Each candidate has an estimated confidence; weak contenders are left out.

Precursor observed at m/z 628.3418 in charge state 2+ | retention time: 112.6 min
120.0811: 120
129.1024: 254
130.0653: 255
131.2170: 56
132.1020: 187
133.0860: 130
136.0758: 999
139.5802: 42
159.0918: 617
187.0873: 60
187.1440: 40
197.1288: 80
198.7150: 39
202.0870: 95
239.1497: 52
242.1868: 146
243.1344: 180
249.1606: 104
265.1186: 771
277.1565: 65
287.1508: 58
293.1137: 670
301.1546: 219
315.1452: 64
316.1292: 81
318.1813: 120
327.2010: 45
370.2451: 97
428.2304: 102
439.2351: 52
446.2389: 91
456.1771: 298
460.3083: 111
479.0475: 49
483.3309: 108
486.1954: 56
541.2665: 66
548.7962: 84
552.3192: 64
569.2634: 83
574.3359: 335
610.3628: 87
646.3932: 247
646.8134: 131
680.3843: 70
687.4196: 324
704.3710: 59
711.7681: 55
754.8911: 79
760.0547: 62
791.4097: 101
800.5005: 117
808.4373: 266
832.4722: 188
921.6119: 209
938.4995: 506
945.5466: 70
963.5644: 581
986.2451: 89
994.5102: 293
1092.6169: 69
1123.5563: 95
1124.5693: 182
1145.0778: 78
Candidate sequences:
1) YEYLLKQWI (99%)
Modified residues: none
Chemical formula: C63H90N12O15
Theoretical neutral mass: 1254.6649 Da
Precursor error: +3.3 ppm
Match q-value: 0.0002
Protein match: Endoplasmic reticulum mannosyl-oligosaccharide 1,2-alpha-mannosidase (MAN1B1, Q9UKM7)
Protein positions: 466-474
Species: Homo sapiens
Fragment annotation: 132.1020 [y1]; 136.0758 [Y immonium]; 159.0918 [W immonium]; 242.1868 [internal LK]; 249.1606 [internal YL-28]; 265.1186 [a2]; 277.1565 [internal YL]; 287.1508 [internal QW-28]; 293.1137 [b2]; 315.1452 [internal QW]; 318.1813 [y2]; 370.2451 [internal LKQ]; 428.2304 [y3-18]; 446.2389 [y3]; 456.1771 [b3]; 483.3309 [internal LLKQ]; 541.2665 [a4]; 569.2634 [b4]; 574.3359 [y4]; 687.4196 [y5]; 800.5005 [y6]; 938.4995 [b7]; 963.5644 [y7]; 1092.6169 [y8]; 1124.5693 [b8]

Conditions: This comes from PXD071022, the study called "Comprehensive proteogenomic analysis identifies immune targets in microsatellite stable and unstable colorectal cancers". Organism: Homo sapiens. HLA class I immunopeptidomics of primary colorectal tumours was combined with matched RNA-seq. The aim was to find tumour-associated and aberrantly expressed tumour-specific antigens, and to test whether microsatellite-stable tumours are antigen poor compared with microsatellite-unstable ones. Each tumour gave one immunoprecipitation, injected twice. Sample details: material: primary tumor tissue (large intestine); clinical group: mucinous adenocarcinoma; extract: HLA class I peptides (W6/32 immunoprecipitation). The experiment did not involve protease digestion of the sample. Tandem mass spectra were obtained on Orbitrap Ascend.